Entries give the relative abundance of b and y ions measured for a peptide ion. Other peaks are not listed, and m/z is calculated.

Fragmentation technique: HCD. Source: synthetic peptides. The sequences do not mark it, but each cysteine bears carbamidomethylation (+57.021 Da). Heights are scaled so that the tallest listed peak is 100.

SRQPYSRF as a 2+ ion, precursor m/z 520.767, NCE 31
166.086 (10.5%) <y1>
244.140 (36.8%) <b2>
372.199 (31.6%) <b3>
409.219 (10.5%) <y3>
438.228 (47.4%) <b7^2+>
572.283 (10.5%) <y4>
632.315 (31.6%) <b5>
669.336 (100.0%) <y5>
719.347 (15.8%) <b6>
797.394 (52.6%) <y6>

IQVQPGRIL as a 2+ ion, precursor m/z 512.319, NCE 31
132.102 (5.0%) <y1>
242.150 (63.0%) <b2>
278.184 (3.0%) <y5^2+>
341.218 (13.0%) <b3>
391.748 (2.0%) <y7^2+>
446.772 (11.0%) <b8^2+>
469.277 (2.0%) <b4>
555.361 (88.0%) <y5>
683.420 (39.0%) <y6>
782.488 (100.0%) <y7>
910.547 (8.0%) <y8>

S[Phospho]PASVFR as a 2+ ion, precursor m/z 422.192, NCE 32
175.119 (13.0%) <y1>
265.058 (2.0%) <b2>
322.187 (8.0%) <y2>
336.096 (1.0%) <b3>
338.692 (15.0%) <y6^2+>
421.256 (10.0%) <y3>
508.288 (100.0%) <y4>
579.325 (37.0%) <y5>
676.378 (10.0%) <y6>

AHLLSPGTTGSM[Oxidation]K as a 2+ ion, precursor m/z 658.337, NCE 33
147.113 (2.0%) <y1>
209.103 (100.0%) <b2>
294.148 (3.0%) <y2>
322.187 (74.0%) <b3>
381.180 (2.0%) <y3>
435.271 (10.0%) <b4>
438.202 (5.0%) <y4>
522.303 (10.0%) <b5>
539.249 (4.0%) <y5>
622.819 (5.0%) <y12^2+>
640.297 (2.0%) <y6>
697.319 (3.0%) <y7>
794.371 (36.0%) <y8>
881.403 (24.0%) <y9>
994.487 (19.0%) <y10>
1107.571 (17.0%) <y11>

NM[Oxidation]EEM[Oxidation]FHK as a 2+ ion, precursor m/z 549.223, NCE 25
147.113 (25.0%) <y1>
262.086 (59.0%) <b2>
284.172 (12.0%) <y2>
391.128 (11.0%) <b3>
431.240 (8.0%) <y3>
476.170 (5.0%) <b7^2+>
492.202 (42.0%) <y7^2+>
520.171 (7.0%) <b4>
578.276 (14.0%) <y4>
667.206 (5.0%) <b5>
707.318 (28.0%) <y5>
814.275 (3.0%) <b6>
836.361 (100.0%) <y6>
951.333 (19.0%) <b7>
983.396 (2.0%) <y7>

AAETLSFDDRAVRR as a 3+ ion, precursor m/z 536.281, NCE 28
143.081 (100.0%) <b2>
561.294 (25.0%) <y9^2+>
617.836 (50.0%) <y10^2+>
668.360 (75.0%) <y11^2+>
732.881 (75.0%) <y12^2+>
768.400 (25.0%) <y13^2+>

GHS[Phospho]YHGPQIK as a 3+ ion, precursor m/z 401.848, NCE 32
147.113 (82.0%) <y1>
195.088 (100.0%) <b2>
243.158 (12.0%) <y4^2+>
260.197 (31.0%) <y2>
271.668 (8.0%) <y5^2+>
331.608 (33.0%) <b5^2+>
340.198 (29.0%) <y6^2+>
360.118 (31.0%) <b6^2+>
362.086 (12.0%) <b3>
388.255 (7.0%) <y3>
408.645 (18.0%) <b7^2+>
421.730 (4.0%) <y7^2+>
472.674 (49.0%) <b8^2+>
485.308 (45.0%) <y4>
525.149 (5.0%) <b4>
542.330 (98.0%) <y5>
662.208 (11.0%) <b5>
679.389 (8.0%) <y6>
719.230 (11.0%) <b6>
944.341 (4.0%) <b8>

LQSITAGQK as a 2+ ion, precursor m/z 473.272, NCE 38
147.113 (88.0%) <y1>
242.150 (41.0%) <b2>
275.171 (21.0%) <y2>
329.182 (16.0%) <b3>
332.193 (82.0%) <y3>
403.230 (66.0%) <y4>
504.278 (88.0%) <y5>
617.362 (27.0%) <y6>
704.394 (100.0%) <y7>
832.452 (8.0%) <y8>

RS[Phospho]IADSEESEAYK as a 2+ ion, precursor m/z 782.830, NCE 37
147.113 (100.0%) <y1>
310.176 (98.0%) <y2>
324.107 (20.0%) <b2>
381.213 (44.0%) <y3>
420.168 (4.0%) <b7^2+>
484.690 (4.0%) <b8^2+>
508.228 (16.0%) <b4>
510.256 (9.0%) <y4>
528.206 (3.0%) <b9^2+>
597.288 (15.0%) <y5>
623.255 (20.0%) <b5>
710.287 (8.0%) <b6>
726.330 (7.0%) <y6>
839.329 (17.0%) <b7>
855.373 (2.0%) <y7>
942.405 (9.0%) <y8>
968.372 (14.0%) <b8>
1055.404 (4.0%) <b9>
1057.432 (4.0%) <y9>
1128.469 (4.0%) <y10>
1184.447 (7.0%) <b10>
1255.484 (6.0%) <b11>

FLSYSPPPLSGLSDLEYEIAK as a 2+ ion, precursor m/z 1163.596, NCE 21
218.150 (2.0%) <y2>
261.160 (2.0%) <b2>
331.234 (2.0%) <y3>
348.192 (2.0%) <b3>
460.277 (1.0%) <y4>
598.287 (13.0%) <b5>
623.340 (2.0%) <y5>
695.340 (4.0%) <b6>
792.393 (1.0%) <b7>
816.430 (2.0%) <y15^2+>
864.956 (100.0%) <y16^2+>
865.467 (92.0%) <y7>
908.472 (13.0%) <y17^2+>
990.004 (3.0%) <y18^2+>
1002.529 (2.0%) <b9>
1033.520 (6.0%) <y19^2+>
1067.526 (2.0%) <y9>
1089.562 (3.0%) <b10>
1146.583 (2.0%) <b11>
1237.631 (5.0%) <y11>
1324.663 (2.0%) <y12>
1631.853 (6.0%) <y15>
1728.905 (19.0%) <y16>
1815.938 (2.0%) <y17>

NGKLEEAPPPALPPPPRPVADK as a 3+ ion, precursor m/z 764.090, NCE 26
147.113 (2.0%) <y1>
300.167 (2.0%) <b3>
371.690 (1.0%) <b7^2+>
413.251 (4.0%) <b4>
420.217 (7.0%) <b8^2+>
440.256 (6.0%) <y8^2+>
468.743 (10.0%) <b9^2+>
488.782 (10.0%) <y9^2+>
517.269 (8.0%) <b10^2+>
529.298 (2.0%) <y5>
537.309 (100.0%) <y10^2+>
542.293 (3.0%) <b5>
552.788 (17.0%) <b11^2+>
593.851 (3.0%) <y11^2+>
609.330 (5.0%) <b12^2+>
657.856 (2.0%) <b13^2+>
671.336 (4.0%) <b6>
726.422 (5.0%) <y14^2+>
742.373 (22.0%) <b7>
774.948 (22.0%) <y15^2+>
810.467 (4.0%) <y16^2+>
839.426 (6.0%) <b8>
874.988 (2.0%) <y17^2+>
879.505 (8.0%) <y8>
936.479 (2.0%) <b9>
939.510 (5.0%) <y18^2+>
976.557 (22.0%) <y9>
996.052 (6.0%) <y19^2+>
1073.610 (58.0%) <y10>
1104.568 (14.0%) <b11>
1186.694 (2.0%) <y11>
1217.652 (37.0%) <b12>
1257.731 (1.0%) <y12>
1354.784 (4.0%) <y13>
1451.837 (2.0%) <y14>

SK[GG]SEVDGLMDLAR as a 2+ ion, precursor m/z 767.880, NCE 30
175.119 (7.0%) <y1>
246.156 (4.0%) <y2>
330.177 (30.0%) <b2>
359.240 (15.0%) <y3>
417.209 (16.0%) <b3>
474.267 (8.0%) <y4>
546.252 (5.0%) <b4>
605.308 (13.0%) <y5>
645.320 (8.0%) <b5>
718.392 (5.0%) <y6>
724.364 (4.0%) <y12^2+>
760.347 (5.0%) <b6>
775.413 (41.0%) <y7>
817.369 (2.0%) <b7>
890.440 (50.0%) <y8>
930.453 (3.0%) <b8>
989.508 (36.0%) <y9>
1118.551 (27.0%) <y10>
1176.520 (1.0%) <b10>
1205.583 (100.0%) <y11>

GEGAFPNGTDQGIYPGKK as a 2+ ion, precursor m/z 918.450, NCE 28
187.071 (2.9%) <b2>
244.093 (11.8%) <b3>
315.130 (23.5%) <b4>
332.229 (2.9%) <y3>
429.282 (58.8%) <y4>
462.198 (17.7%) <b5>
592.345 (29.4%) <y5>
687.854 (100.0%) <y13^2+>
761.388 (41.2%) <y14^2+>
762.451 (8.8%) <y7>
825.418 (11.8%) <y16^2+>
890.509 (17.7%) <y8>
946.390 (11.8%) <b10>
1005.536 (5.9%) <y9>
1106.584 (5.9%) <y10>
1163.605 (8.8%) <y11>
1244.554 (2.9%) <b13>
1277.648 (8.8%) <y12>
1374.701 (76.5%) <y13>
1407.618 (5.9%) <b14>
1521.770 (5.9%) <y14>